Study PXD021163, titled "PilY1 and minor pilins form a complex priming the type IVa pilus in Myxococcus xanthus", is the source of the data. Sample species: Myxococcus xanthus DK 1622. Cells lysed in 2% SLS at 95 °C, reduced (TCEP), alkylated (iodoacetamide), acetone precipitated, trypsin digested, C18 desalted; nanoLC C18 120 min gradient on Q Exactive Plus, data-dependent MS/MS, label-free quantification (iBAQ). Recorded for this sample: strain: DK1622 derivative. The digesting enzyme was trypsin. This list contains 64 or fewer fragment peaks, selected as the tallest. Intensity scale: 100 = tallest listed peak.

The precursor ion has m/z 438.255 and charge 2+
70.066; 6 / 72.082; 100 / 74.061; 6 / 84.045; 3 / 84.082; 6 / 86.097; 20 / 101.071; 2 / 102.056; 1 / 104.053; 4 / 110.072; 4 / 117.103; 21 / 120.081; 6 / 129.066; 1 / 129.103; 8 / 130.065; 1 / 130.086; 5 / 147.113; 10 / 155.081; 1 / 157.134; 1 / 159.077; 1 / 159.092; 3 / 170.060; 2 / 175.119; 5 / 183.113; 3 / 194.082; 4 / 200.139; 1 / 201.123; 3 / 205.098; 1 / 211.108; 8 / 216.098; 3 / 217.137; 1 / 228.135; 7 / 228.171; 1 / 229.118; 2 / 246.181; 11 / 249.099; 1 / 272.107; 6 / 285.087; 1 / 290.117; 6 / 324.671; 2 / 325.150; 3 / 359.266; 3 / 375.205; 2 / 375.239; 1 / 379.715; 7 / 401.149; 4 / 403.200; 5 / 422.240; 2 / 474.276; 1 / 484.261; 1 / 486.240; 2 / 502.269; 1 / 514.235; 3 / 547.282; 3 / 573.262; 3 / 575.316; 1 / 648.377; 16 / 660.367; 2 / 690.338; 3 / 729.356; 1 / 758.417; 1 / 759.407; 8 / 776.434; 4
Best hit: VQGTMIVK [99%]
PTMs: none; Elemental formula: C38H70N10O11S; Theoretical neutral mass: 874.4946 Da; Intensity explained: 70%; Bonds covered: 5 of 7; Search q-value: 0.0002; Measured neutral mass: 874.495 Da; Residues the ladder does not order: G3-M5
Interpreted peaks:
70.066; 6 <?> / 72.082; 100 <immonium V> / 74.061; 6 <immonium T> / 84.045; 3 <immonium Q-17> / 84.082; 6 <immonium K-17> / 86.097; 20 <immonium L/I> / 101.071; 2 <immonium Q> / 102.056; 1 <?> / 104.053; 4 <immonium M> / 110.072; 4 <?> / 117.103; 21 <?> / 120.081; 6 <?> / 129.066; 1 <?> / 129.103; 8 <y1-18> / 130.065; 1 <?> / 130.086; 5 <y1-17> / 147.113; 10 <y1> / 155.081; 1 <?> / 157.134; 1 <?> / 159.077; 1 <GT internal> / 159.092; 3 <?> / 170.060; 2 <?> / 175.119; 5 <?> / 183.113; 3 <?> / 194.082; 4 <?> / 200.139; 1 <a2> / 201.123; 3 <?> / 205.098; 1 <?> / 211.108; 8 <b2-17> / 216.098; 3 <?> / 217.137; 1 <?> / 228.135; 7 <b2> / 228.171; 1 <y2-18> / 229.118; 2 <?> / 246.181; 11 <y2> / 249.099; 1 <?> / 272.107; 6 <GTM-18 internal> / 285.087; 1 <?> / 290.117; 6 <GTM internal> / 324.671; 2 <?> / 325.150; 3 <?> / 359.266; 3 <y3> / 375.205; 2 <?> / 375.239; 1 <?> / 379.715; 7 <y7-18(2+)> / 401.149; 4 <?> / 403.200; 5 <GTMI internal> / 422.240; 2 <?> / 474.276; 1 <?> / 484.261; 1 <?> / 486.240; 2 <?> / 502.269; 1 <?> / 514.235; 3 <?> / 547.282; 3 <?> / 573.262; 3 <?> / 575.316; 1 <?> / 648.377; 16 <y6> / 660.367; 2 <?> / 690.338; 3 <?> / 729.356; 1 <?> / 758.417; 1 <y7-18> / 759.407; 8 <y7-17> / 776.434; 4 <y7>